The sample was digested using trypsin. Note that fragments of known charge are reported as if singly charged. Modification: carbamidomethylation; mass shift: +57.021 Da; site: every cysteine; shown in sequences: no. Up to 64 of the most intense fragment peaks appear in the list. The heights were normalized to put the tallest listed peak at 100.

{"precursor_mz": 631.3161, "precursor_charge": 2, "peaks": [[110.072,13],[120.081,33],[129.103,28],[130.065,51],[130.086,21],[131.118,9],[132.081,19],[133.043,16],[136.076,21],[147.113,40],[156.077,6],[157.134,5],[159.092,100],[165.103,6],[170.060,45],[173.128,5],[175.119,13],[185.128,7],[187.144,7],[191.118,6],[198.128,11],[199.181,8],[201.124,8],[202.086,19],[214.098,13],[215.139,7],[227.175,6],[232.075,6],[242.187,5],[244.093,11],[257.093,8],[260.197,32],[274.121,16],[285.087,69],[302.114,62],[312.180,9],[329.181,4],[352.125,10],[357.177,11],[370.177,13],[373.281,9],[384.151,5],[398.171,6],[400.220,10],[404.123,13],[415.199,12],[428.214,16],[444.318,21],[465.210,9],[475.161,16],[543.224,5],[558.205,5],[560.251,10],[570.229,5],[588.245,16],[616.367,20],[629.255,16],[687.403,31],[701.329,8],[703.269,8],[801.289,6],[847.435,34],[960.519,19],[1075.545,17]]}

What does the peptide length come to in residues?
Length: 11 residues.

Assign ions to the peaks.
y1 (147.11); y2 (260.20); y3 (373.28); y4 (444.32); y6 (616.37); y7 (687.40); y8 (847.44); y9 (960.52); y10 (1075.55); b2 (302.11); b3 (415.20); y1-H2O (129.10); y1-NH3 (130.09); y2-H2O (242.19); a2 (274.12); AGD internal (244.09); GDAI internal (357.18); CAGD internal (404.12); immonium C(cam) (133.04); immonium W (159.09)

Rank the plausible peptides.
WDLCAGDAIIK, near certain, 99%

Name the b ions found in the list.
b2 and b3.

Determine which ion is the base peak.
Ion immonium W is the peak at m/z 159.092: the immonium ion of tryptophan.